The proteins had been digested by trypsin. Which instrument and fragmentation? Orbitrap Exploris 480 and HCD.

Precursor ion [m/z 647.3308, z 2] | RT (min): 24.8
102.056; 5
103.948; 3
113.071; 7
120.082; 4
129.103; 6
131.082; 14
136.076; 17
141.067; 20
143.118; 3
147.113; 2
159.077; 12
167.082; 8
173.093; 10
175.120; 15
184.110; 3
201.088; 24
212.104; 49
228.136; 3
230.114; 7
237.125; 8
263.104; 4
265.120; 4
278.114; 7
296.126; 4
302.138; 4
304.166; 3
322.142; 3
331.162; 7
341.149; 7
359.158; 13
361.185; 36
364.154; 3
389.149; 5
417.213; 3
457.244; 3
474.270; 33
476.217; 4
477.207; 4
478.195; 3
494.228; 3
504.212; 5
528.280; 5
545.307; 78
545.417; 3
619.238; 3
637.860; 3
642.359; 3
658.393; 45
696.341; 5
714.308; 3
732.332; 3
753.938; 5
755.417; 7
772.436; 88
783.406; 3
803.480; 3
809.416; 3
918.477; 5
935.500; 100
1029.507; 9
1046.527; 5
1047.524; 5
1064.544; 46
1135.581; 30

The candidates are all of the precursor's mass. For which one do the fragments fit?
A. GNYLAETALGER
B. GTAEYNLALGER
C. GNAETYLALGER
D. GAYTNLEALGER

Answer B: GTAEYNLALGER.

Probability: 0.99
Ions assigned:
935.500 → y8
772.436 → y7
545.307 → y5
212.104 → b3-H2O
1064.544 → y9
658.393 → y6
361.185 → y3
474.270 → y4
1135.581 → y10
201.088 → internal AE
141.067 → b2-H2O
136.076 → imm. Y
175.120 → y1
131.082 → a2
359.158 → b4
159.077 → b2
173.093 → internal TA
278.114 → internal YN
230.114 → b3
331.162 → a4
341.149 → b4-H2O
1047.524 → y9-NH3
528.280 → y5-NH3
1046.527 → y9-H2O
102.056 → imm. E
504.212 → b5-H2O
918.477 → y8-NH3
302.138 → internal TAE
732.332 → b7-NH3
364.154 → internal AEY
304.166 → y2
619.238 → b6-NH3
457.244 → y4-NH3
478.195 → internal AEYN
228.136 → internal NL